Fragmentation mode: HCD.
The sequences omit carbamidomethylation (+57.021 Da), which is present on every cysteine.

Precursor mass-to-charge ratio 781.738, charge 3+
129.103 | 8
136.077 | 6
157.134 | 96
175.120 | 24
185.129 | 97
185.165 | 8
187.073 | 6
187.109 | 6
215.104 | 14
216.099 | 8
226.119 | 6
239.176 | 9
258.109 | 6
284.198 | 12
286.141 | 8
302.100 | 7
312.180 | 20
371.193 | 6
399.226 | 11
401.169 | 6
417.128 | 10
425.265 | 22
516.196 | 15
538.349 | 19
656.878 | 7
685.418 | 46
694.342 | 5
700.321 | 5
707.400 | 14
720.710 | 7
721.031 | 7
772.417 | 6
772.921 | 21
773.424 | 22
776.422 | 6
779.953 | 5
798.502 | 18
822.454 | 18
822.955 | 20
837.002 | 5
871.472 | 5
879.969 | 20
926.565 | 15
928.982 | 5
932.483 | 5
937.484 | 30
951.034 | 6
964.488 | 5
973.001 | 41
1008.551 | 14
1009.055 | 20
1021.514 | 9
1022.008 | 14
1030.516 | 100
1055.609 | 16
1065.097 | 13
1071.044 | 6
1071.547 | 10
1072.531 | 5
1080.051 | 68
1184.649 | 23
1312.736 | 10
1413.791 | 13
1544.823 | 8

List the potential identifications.
ALVDADDVMTKEEQIFLLHR
Estimated confidence: very high
Next best: none close

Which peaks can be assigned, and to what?
1030.516 is y17++, 185.129 is b2, 157.134 is a2, 1080.051 is y18++, 685.418 is y5, 973.001 is y16++, 937.484 is y15++, 175.120 is y1, 1184.649 is y9, 773.424 is y12++ isotope, 425.265 is y3, 772.921 is y12++, 822.955 is y13++ isotope, 312.180 is y2, 879.969 is y14++, 538.349 is y4, 822.454 is y13++, 798.502 is y6, 1055.609 is y8, 926.565 is y7, 707.400 is y11++, 215.104 is internal VD, 1022.008 is y17-NH3++, 1413.791 is y11, 284.198 is b3, 399.226 is b4, 1071.547 is y18-H2O++ isotope, 1312.736 is y10, 417.128 is internal DADD, 1021.514 is y17-H2O++, 286.141 is internal VDA, 1544.823 is y12, 656.878 is y10++, 302.100 is internal DAD, 258.109 is internal EQ, 1071.044 is y18-H2O++, 187.109 is internal VD-CO, 371.193 is internal EQI, 401.169 is internal VDAD, 187.073 is internal DA, 964.488 is y16-NH3++, 700.321 is b7

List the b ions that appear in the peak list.
b2, b3, b4 and b7.